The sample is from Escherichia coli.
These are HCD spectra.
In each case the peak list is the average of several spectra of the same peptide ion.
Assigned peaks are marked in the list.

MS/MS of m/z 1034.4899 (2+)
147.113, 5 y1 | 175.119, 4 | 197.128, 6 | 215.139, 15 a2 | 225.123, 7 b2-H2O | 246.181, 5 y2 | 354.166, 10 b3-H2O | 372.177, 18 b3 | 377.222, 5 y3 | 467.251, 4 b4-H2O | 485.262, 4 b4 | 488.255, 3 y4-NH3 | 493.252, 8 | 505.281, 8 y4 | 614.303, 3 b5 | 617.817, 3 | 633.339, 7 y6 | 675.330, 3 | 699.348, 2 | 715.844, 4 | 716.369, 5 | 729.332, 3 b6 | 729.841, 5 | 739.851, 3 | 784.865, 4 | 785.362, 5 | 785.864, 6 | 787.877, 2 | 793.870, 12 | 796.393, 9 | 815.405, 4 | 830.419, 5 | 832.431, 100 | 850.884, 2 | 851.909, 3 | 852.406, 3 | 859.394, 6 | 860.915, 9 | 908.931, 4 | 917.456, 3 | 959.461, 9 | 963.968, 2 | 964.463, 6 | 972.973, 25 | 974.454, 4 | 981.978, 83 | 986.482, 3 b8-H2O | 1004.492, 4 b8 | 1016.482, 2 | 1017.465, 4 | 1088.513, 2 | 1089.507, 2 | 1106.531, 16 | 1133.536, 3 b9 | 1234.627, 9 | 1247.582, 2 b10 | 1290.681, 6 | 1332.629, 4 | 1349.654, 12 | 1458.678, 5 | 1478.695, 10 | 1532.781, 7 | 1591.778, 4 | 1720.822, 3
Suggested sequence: EIELEDKFENM(+57.02)GAQMVK (confidence 0.99)
Modified residues: carbamidomethylation on M11
Cleavages seen: 12 of 16
Protein match: Chaperonin GroEL (groEL, P0A6F5)